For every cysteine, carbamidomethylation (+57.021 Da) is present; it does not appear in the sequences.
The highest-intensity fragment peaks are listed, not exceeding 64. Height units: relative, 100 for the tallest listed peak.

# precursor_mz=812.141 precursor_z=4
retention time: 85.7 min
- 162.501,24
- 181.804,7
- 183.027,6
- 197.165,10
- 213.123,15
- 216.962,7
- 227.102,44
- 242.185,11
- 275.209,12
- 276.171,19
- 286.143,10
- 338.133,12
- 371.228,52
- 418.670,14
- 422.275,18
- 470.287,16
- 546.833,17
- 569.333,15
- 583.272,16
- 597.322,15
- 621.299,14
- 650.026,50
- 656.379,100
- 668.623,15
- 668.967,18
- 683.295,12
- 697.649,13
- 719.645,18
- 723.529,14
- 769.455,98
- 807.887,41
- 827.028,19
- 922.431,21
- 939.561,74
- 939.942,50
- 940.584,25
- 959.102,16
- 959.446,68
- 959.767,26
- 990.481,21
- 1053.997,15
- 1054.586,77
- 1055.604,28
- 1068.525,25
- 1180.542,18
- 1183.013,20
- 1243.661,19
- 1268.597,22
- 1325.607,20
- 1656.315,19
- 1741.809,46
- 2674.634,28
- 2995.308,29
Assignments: y2 = 275.21; y3 = 422.28; y4 = 569.33; y5 = 656.38; y6 = 769.46; y8 = 939.56; y8++ = 470.29; y9 = 1054.59; y15 = 1741.81; y16++ = 939.94; y18++ = 1054.00; y25+++ = 959.10; b2 = 242.19; b3 = 371.23; b5 = 597.32; b9 = 1068.53; b11 = 1268.60; b16++ = 922.43; b17+++ = 668.62; b18+++ = 697.65; prec-NH3++++ = 807.89; int(EP) = 227.10; int(FK) = 276.17; int(PELQD) = 583.27
Match: KIEPELQDDAEVHSHDCSTN(deam)GLISFFKK
Reliability: confident, 99%
Modifications: deamidation on N20
Chemical formula: C141H217N37O49S
Theoretical neutral mass: 3244.5347 Da
Bond coverage: 18 of 27
Neutral mass: 3244.535 Da
Residues the ladder does not order: K1-I2, P4-E5, L6-D9, S14-D16, G21-L22

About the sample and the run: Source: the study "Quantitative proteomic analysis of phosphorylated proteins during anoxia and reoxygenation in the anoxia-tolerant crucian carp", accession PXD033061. Origin (species): Carassius carassius. The digest was prepared with trypsin. Instrument of acquisition: Q Exactive.